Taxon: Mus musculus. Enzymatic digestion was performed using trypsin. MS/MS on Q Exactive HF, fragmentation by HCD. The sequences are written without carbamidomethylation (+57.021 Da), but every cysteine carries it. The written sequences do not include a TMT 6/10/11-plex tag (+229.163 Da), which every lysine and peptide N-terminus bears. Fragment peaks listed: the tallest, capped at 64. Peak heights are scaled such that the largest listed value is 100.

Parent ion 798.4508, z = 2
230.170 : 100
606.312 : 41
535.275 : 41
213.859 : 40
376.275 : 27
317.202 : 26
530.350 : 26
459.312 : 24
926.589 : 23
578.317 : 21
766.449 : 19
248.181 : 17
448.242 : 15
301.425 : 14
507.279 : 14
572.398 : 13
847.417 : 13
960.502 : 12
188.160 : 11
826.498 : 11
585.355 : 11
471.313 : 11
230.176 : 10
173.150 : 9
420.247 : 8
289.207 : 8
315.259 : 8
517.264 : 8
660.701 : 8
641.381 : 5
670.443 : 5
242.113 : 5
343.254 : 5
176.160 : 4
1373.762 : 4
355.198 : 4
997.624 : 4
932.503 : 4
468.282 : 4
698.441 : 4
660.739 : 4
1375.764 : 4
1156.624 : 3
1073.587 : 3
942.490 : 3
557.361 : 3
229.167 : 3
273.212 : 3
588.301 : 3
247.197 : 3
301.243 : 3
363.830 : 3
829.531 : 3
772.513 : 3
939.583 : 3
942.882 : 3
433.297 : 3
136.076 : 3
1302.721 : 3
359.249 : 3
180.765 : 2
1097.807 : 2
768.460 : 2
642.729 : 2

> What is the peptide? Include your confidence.
SMSAPGSLLM[+15.9949]K
Confidence: 0.99
Next best: -

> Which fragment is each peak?
| m/z | ion |
|---|---|
| 230.170 | whole tag |
| 242.113 | int PGS |
| 289.207 | a1 |
| 317.202 | b1 |
| 355.198 | int PGSL |
| 359.249 | y1-NH3 |
| 376.275 | y1 |
| 420.247 | a2 |
| 448.242 | b2 |
| 459.312 | y2-CH4SO |
| 468.282 | int PGSLL |
| 507.279 | a3 |
| 517.264 | b3-H2O |
| 535.275 | b3 |
| 572.398 | y3-CH4SO |
| 578.317 | a4 |
| 588.301 | b4-H2O |
| 606.312 | b4 |
| 766.449 | p-CH4SO^2 |
| 772.513 | y5-CH4SO |
| 829.531 | y6-CH4SO |
| 847.417 | b7 |
| 926.589 | y7-CH4SO |
| 932.503 | a8 |
| 942.490 | b8-H2O |
| 960.502 | b8 |
| 997.624 | y8-CH4SO |
| 1073.587 | b9 |
| 1156.624 | b10-CH4SO |
Apparently also in the isolation window: LQNLQLQPGK, 2+, precursor 799.00. Ions: y2 433.297, b2 471.313, y3 530.350, b3 585.355, b4 698.441, b5 826.498, b6 939.583